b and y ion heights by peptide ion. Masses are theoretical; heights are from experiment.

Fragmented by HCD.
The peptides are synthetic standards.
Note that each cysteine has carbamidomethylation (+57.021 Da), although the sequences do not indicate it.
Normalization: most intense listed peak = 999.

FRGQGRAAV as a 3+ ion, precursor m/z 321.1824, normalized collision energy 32
- mz = 118.086 int = 190 label = y1
- mz = 189.123 int = 30 label = y2
- mz = 304.177 int = 80 label = b2
- mz = 351.693 int = 999 label = b6^2
- mz = 361.198 int = 40 label = b3
- mz = 387.212 int = 220 label = b7^2
- mz = 407.736 int = 80 label = y8^2
- mz = 422.730 int = 80 label = b8^2
- mz = 473.283 int = 110 label = y5
- mz = 546.278 int = 90 label = b5
- mz = 658.363 int = 40 label = y7

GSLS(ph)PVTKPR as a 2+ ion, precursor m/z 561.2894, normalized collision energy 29
- mz = 145.061 int = 60 label = b2
- mz = 175.119 int = 140 label = y1
- mz = 258.145 int = 30 label = b3
- mz = 272.172 int = 390 label = y2
- mz = 349.221 int = 300 label = y6^2
- mz = 400.267 int = 220 label = y3
- mz = 425.143 int = 60 label = b4
- mz = 432.721 int = 120 label = y7^2
- mz = 489.263 int = 60 label = y8^2
- mz = 501.314 int = 420 label = y4
- mz = 532.779 int = 40 label = y9^2
- mz = 600.383 int = 160 label = y5
- mz = 697.436 int = 999 label = y6
- mz = 864.434 int = 90 label = y7

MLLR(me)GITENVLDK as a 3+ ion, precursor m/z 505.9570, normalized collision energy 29
- mz = 147.113 int = 90 label = y1
- mz = 245.132 int = 110 label = b2
- mz = 262.140 int = 160 label = y2
- mz = 264.670 int = 10 label = b4^2
- mz = 375.224 int = 140 label = y3
- mz = 409.716 int = 10 label = y7^2
- mz = 474.292 int = 60 label = y4
- mz = 521.789 int = 20 label = b9^2
- mz = 528.333 int = 10 label = b4
- mz = 571.324 int = 40 label = b10^2
- mz = 579.828 int = 40 label = y10^2
- mz = 585.354 int = 60 label = b5
- mz = 588.335 int = 130 label = y5
- mz = 627.866 int = 100 label = b11^2
- mz = 636.370 int = 999 label = y11^2
- mz = 692.912 int = 859 label = y12^2
- mz = 698.438 int = 140 label = b6
- mz = 717.378 int = 130 label = y6
- mz = 799.486 int = 50 label = b7
- mz = 818.425 int = 200 label = y7
- mz = 928.528 int = 40 label = b8
- mz = 1042.571 int = 50 label = b9

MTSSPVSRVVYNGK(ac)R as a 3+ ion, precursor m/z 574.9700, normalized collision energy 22
- mz = 233.095 int = 170 label = b2
- mz = 340.180 int = 10 label = y5^2
- mz = 407.159 int = 30 label = b4
- mz = 473.245 int = 50 label = b9^2
- mz = 516.289 int = 20 label = y4
- mz = 522.779 int = 40 label = b10^2
- mz = 560.815 int = 10 label = y9^2
- mz = 610.349 int = 30 label = y10^2
- mz = 658.875 int = 410 label = y11^2
- mz = 679.352 int = 70 label = y5
- mz = 702.391 int = 170 label = y12^2
- mz = 745.907 int = 999 label = y13^2
- mz = 778.421 int = 30 label = y6
- mz = 796.431 int = 470 label = y14^2

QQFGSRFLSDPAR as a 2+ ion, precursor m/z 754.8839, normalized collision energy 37
- mz = 175.119 int = 260 label = y1
- mz = 257.124 int = 30 label = b2
- mz = 343.209 int = 999 label = y3
- mz = 658.352 int = 30 label = y6
- mz = 704.347 int = 30 label = b6
- mz = 805.420 int = 30 label = y7
- mz = 1051.532 int = 20 label = b9
- mz = 1166.559 int = 519 label = b10

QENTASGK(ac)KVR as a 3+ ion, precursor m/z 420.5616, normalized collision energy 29
- mz = 175.119 int = 200 label = y1
- mz = 201.645 int = 20 label = y3^2
- mz = 258.108 int = 40 label = b2
- mz = 274.187 int = 200 label = y2
- mz = 286.698 int = 150 label = y4^2
- mz = 315.208 int = 320 label = y5^2
- mz = 358.724 int = 999 label = y6^2
- mz = 394.243 int = 609 label = y7^2
- mz = 402.282 int = 410 label = y3
- mz = 444.767 int = 390 label = y8^2
- mz = 501.788 int = 320 label = y9^2
- mz = 566.309 int = 120 label = y10^2
- mz = 572.388 int = 120 label = y4
- mz = 629.409 int = 370 label = y5
- mz = 716.441 int = 589 label = y6
- mz = 787.478 int = 190 label = y7
- mz = 888.526 int = 30 label = y8

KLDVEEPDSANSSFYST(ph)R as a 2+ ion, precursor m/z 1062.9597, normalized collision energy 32
- mz = 175.119 int = 350 label = y1
- mz = 242.186 int = 140 label = b2
- mz = 357.213 int = 569 label = b3
- mz = 443.165 int = 90 label = y3
- mz = 456.282 int = 410 label = b4
- mz = 585.324 int = 460 label = b5
- mz = 606.228 int = 130 label = y4
- mz = 714.367 int = 999 label = b6
- mz = 753.297 int = 70 label = y5
- mz = 760.349 int = 170 label = b14^2
- mz = 840.329 int = 80 label = y6
- mz = 926.447 int = 350 label = b8
- mz = 927.361 int = 130 label = y7
- mz = 1084.516 int = 130 label = b10
- mz = 1112.441 int = 100 label = y9
- mz = 1199.473 int = 210 label = y10
- mz = 1411.553 int = 609 label = y12